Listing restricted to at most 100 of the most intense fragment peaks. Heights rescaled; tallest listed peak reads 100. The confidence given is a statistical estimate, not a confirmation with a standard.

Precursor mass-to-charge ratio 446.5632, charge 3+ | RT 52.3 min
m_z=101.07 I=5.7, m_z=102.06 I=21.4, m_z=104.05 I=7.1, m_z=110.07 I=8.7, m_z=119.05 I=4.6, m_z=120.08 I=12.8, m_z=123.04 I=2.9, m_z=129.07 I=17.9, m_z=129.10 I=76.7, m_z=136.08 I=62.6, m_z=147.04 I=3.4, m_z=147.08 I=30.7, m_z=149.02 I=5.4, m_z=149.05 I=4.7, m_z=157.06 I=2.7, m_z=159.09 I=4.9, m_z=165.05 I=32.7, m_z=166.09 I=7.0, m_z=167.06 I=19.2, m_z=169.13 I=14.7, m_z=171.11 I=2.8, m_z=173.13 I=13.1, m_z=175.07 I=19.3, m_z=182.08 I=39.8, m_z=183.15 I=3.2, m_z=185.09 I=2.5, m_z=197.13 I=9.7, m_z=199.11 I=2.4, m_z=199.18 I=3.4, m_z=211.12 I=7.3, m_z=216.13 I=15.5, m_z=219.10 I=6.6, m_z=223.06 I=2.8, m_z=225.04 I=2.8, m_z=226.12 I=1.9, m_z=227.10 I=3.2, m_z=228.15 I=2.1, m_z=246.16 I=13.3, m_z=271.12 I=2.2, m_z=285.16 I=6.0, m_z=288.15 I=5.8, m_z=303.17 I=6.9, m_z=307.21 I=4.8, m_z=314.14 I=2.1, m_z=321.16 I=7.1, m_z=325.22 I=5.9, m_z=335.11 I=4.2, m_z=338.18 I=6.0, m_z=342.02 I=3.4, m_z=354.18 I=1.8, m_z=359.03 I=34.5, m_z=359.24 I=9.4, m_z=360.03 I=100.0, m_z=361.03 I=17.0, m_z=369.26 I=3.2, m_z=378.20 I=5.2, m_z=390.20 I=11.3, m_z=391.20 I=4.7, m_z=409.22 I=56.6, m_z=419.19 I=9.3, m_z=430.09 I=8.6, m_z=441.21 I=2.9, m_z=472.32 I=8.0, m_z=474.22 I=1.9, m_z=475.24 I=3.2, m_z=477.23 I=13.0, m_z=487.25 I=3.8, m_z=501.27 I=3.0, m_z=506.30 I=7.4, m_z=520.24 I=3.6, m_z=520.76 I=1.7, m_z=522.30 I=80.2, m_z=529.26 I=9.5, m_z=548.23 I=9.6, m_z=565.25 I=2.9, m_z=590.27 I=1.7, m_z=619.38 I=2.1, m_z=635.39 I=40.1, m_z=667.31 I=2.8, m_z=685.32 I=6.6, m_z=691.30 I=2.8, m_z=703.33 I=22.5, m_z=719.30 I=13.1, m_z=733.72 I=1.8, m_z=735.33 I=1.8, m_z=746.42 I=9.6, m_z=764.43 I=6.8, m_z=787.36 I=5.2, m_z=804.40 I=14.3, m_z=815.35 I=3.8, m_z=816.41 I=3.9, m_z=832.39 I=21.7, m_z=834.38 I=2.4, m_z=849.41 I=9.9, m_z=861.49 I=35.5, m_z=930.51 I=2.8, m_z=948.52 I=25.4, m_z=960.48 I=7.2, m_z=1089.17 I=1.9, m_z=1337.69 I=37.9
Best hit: RMMENGIKPVY
Assignment confidence: 99%
Molecular formula: C58H96N16O16S2; Theoretical neutral mass: 1336.6632 Da; Matched intensity: 19%; Bonds covered: 8 of 10; Protein match: Flap endonuclease 1 (FEN1, P39748); Species: Homo sapiens; Precursor neutral mass: 1336.668 Da
Fragment ions: 102.06 -> imm E; 104.05 -> imm M; 136.08 -> imm Y; 182.08 -> y1; 271.12 -> b2-NH3; 288.15 -> b2; 378.20 -> y3; 391.20 -> a3; 419.19 -> b3; 506.30 -> y4; 520.24 -> a4; 520.76 -> b9-NH3(2+); 529.26 -> b9(2+); 548.23 -> b4; 619.38 -> y5; 691.30 -> a6; 719.30 -> b6; 815.35 -> b7-NH3; 832.39 -> b7; 960.48 -> b8
Another precursor seems to contribute: SSSKSPELLARY (3+, m/z 446.58): 175.07 -> b2; 338.18 -> y2; 390.20 -> b4; 409.22 -> y3; 477.23 -> b5; 522.30 -> y4; 635.39 -> y5; 703.33 -> b7; 764.43 -> y6; 816.41 -> b8; 861.49 -> y7; 948.52 -> y8

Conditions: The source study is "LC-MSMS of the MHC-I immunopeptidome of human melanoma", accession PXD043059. Sample source (organism): Homo sapiens. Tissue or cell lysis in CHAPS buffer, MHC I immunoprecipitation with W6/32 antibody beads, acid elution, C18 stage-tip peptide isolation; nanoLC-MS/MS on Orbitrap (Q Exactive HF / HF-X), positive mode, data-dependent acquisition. The sample: extract: MHC class I immunoprecipitated peptides. The experiment did not involve protease digestion of the sample.